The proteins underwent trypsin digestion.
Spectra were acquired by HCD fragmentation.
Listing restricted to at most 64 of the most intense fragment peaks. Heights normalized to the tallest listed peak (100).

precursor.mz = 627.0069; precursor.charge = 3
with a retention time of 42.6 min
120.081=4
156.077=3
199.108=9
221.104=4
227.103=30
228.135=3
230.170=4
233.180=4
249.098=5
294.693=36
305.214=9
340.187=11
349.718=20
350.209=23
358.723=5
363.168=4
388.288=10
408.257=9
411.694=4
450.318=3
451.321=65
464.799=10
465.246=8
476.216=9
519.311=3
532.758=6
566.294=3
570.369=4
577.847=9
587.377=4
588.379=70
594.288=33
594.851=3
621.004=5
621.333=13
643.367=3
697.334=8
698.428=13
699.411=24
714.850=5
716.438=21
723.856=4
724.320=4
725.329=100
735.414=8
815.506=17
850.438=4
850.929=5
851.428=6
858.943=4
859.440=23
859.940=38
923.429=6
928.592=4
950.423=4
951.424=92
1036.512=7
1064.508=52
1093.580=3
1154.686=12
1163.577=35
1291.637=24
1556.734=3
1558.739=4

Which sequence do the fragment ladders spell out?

The precursor is at m/z 627.0069, its charge is 3+, and its neutral mass is 1877.999 Da.

The y series goes from the C-terminus, and its starting value is water plus a proton (19.018):
y1 451.321: +432.303 = K(+304.21)
y2 588.379: +137.058 = H
y3 716.438: +128.059 = Q
y4 815.506: +99.068 = V
y5 928.592: +113.086 = L/I
y7 1154.686: +226.094 = maybe E + P; order not shown
From the last y ion to the whole peptide (MH+): 724.32 = a stretch that the mass alone does not identify

We read the b series from the N-terminus, starting from a proton (1.007):
b1 465.246: +464.239 = C(+57.02) with the terminal +304.21
b2 594.288: +129.042 = E
b3 725.329: +131.041 = M
b5 951.424: +226.095 = maybe E + P; order not shown
b6 1064.508: +113.084 = L/I
b7 1163.577: +99.069 = V
b8 1291.637: +128.060 = Q
Step from the last b ion to MH+ less water: 569.36 = maybe H + K(+304.21); order not shown

Result: [TMTpro]-C[Carbamidomethyl]EM(226.095 Da)LVQHK[TMTpro], incomplete where a mass is shown. Read L as L or I.

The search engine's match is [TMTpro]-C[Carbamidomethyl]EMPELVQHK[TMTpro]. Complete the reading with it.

226.095 Da is PE, whose residues add up to 226.095.
Total: 1877.999 Da calculated, 1877.999 Da from the precursor.

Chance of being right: 99%
Explained peaks: b3+ = 725.329, b5+ = 951.424, y2+ = 588.379, y1+ = 451.321, b6+ = 1064.508, y2++ = 294.693, b7+ = 1163.577, b2+ = 594.288, PE internal = 227.103, y3-NH3+ = 699.411, b8+ = 1291.637, y3-NH3++ = 350.209, y3+ = 716.438, y4+ = 815.506, precursor-NH3+++ = 621.333, y3-H2O+ = 698.428, y7+ = 1154.686, PEL internal = 340.187, y5++ = 464.799, y4++ = 408.257, y7++ = 577.847, PE-CO internal = 199.108, whole tag = 305.214, a3+ = 697.334, b1+ = 465.246, a6+ = 1036.512, a5+ = 923.429, y3++ = 358.723, precursor-H2O+++ = 621.004, b9++ = 714.850, y5+ = 928.592, y2-H2O+ = 570.369, a2+ = 566.294, VQ internal = 228.135, y8++ = 643.367